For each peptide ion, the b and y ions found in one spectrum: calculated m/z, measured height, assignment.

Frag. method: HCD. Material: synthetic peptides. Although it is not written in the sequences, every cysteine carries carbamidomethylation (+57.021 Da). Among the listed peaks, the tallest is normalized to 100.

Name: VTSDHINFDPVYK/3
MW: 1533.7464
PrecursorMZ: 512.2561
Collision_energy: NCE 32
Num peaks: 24
147.113 36 y1
201.123 20 b2
253.652 3 y4^2
310.176 64 y2
384.188 1 b7^2
409.245 4 y3
506.297 100 y4
515.235 2 b9^2
540.241 3 b5
563.762 2 b10^2
566.793 21 y9^2
613.296 1 b11^2
621.324 7 y5
624.306 7 y10^2
653.325 1 b6
667.822 32 y11^2
694.828 3 b12^2
718.346 61 y12^2
767.368 3 b7
768.393 9 y6
882.436 35 y7
995.520 18 y8
1029.464 3 b9
1126.516 11 b10

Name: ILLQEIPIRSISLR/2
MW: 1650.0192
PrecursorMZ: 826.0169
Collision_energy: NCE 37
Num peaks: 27
175.119 80 y1
227.175 100 b2
288.203 6 y2
340.259 17 b3
375.235 7 y3
468.318 9 b4
471.298 23 y8^2
488.319 5 y4
527.840 76 y9^2
575.351 21 y5
592.362 6 y10^2
597.361 25 b5
656.391 12 y11^2
710.445 5 b6
712.933 27 y12^2
731.452 2 y6
769.475 19 y13^2
844.536 2 y7
941.589 19 y8
1054.673 6 y9
1076.683 4 b9
1163.715 3 b10
1183.716 6 y10
1311.774 6 y11
1363.831 7 b12
1424.858 4 y12
1476.915 10 b13

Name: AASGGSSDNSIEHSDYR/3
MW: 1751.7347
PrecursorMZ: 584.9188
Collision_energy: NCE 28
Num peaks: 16
143.081 48 b2
175.119 55 y1
230.114 16 b3
287.135 10 b4
338.182 52 y2
344.156 7 b5
540.241 7 y4
560.755 12 y9^2
618.268 6 y10^2
661.784 26 y11^2
677.300 10 y5
705.300 30 y12^2
733.811 38 y13^2
762.321 58 y14^2
805.838 100 y15^2
806.343 96 y6

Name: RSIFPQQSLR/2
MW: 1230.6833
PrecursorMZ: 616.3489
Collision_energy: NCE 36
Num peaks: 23
175.119 100 y1
244.140 11 b2
288.203 12 y2
301.176 5 b5^2
357.224 19 b3
364.706 8 y6^2
365.206 15 b6^2
375.235 7 y3
429.235 3 b7^2
438.240 3 y7^2
472.751 8 b8^2
503.294 9 y4
504.293 94 b4
601.346 32 b5
631.352 8 y5
728.405 87 y6
729.404 61 b6
857.463 19 b7
875.473 42 y7
944.495 26 b8
988.557 39 y8
1057.579 20 b9
1075.589 70 y9

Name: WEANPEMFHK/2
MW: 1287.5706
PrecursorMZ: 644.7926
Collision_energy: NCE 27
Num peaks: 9
147.113 15 y1
316.129 51 b2
387.166 13 b3
431.240 11 y3
788.376 62 y6
902.419 34 y7
973.456 100 y8
1102.499 30 y9
1142.472 10 b9

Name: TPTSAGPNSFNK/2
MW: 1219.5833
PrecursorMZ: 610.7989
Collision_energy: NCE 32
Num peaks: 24
147.113 14 y1
199.108 72 b2
261.156 34 y2
300.155 13 b3
353.680 7 y6^2
382.190 4 y7^2
387.187 9 b4
408.224 19 y3
417.709 2 y8^2
458.225 9 b5
461.225 1 y9^2
495.256 26 y4
511.749 2 y10^2
515.246 7 b6
560.275 40 y11^2
609.299 7 y5
706.352 47 y6
726.342 5 b8
763.373 100 y7
813.374 5 b9
834.410 59 y8
921.442 82 y9
1022.490 71 y10
1119.543 5 y11

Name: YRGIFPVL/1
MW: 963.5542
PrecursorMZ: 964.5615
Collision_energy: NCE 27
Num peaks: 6
320.172 83 b2
328.223 82 y3
475.292 72 y4
490.277 31 b4
637.346 100 b5
833.467 86 b7

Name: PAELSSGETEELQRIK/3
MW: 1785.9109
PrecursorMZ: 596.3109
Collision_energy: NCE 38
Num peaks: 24
147.113 61 y1
169.097 100 b2
260.197 7 y2
298.140 88 b3
411.224 17 b4
416.298 25 y3
498.256 11 b5
508.790 22 y8^2
544.357 56 y4
601.822 16 y10^2
642.309 9 b7
645.338 32 y11^2
657.441 59 y5
688.854 40 y12^2
745.396 26 y13^2
771.352 11 b8
786.483 69 y6
809.918 9 y14^2
845.436 25 y15^2
915.526 41 y7
1016.573 44 y8
1202.638 21 y10
1289.670 25 y11
1376.702 22 y12

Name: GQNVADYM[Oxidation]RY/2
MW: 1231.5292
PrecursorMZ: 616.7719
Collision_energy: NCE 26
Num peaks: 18
182.081 3 y1
186.087 32 b2
300.130 31 b3
338.182 5 y2
399.199 16 b4
467.210 2 y7^2
470.236 4 b5
485.218 6 y3
524.232 3 y8^2
526.235 1 b9^2
585.263 2 b6
588.261 2 y9^2
648.281 17 y4
763.308 31 y5
834.345 100 y6
933.413 20 y7
1047.456 38 y8
1051.463 1 b9

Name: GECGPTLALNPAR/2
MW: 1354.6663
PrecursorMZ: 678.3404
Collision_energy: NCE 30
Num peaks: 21
175.119 8 y1
187.071 16 b2
246.156 1 y2
343.209 41 y3
347.102 19 b3
404.123 10 b4
457.252 32 y4
476.782 33 y9^2
505.293 5 y10^2
570.336 40 y5
585.308 20 y11^2
602.224 1 b6
641.373 100 y6
715.308 4 b7
754.457 34 y7
786.345 2 b8
855.505 16 y8
899.429 2 b9
952.557 76 y9
1009.579 78 y10
1169.609 15 y11

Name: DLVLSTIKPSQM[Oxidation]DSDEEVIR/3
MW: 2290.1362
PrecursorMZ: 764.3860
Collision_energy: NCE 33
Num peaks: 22
175.119 12 y1
229.118 100 b2
288.203 4 y2
328.187 48 b3
387.271 6 y3
441.271 6 b4
516.314 4 y4
528.303 2 b5
645.357 10 y5
711.314 16 y12^2
760.384 5 y6
775.362 16 y13^2
831.904 3 y14^2
847.416 14 y7
882.428 5 y15^2
925.944 18 y16^2
962.443 8 y8
982.486 15 y17^2
1109.478 3 y9
1237.536 3 y10
1324.568 3 y11
1421.621 34 y12